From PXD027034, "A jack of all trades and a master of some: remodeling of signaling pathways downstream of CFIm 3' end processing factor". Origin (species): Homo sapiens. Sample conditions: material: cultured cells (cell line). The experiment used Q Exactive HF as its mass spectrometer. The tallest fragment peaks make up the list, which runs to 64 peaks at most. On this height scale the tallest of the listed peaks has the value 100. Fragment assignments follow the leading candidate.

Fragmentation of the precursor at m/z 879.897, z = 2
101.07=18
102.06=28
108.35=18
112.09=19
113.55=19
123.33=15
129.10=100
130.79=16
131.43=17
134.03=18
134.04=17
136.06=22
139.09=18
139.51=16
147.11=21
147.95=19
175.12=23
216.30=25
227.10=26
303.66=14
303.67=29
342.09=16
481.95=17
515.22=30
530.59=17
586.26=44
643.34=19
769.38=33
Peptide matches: no confident match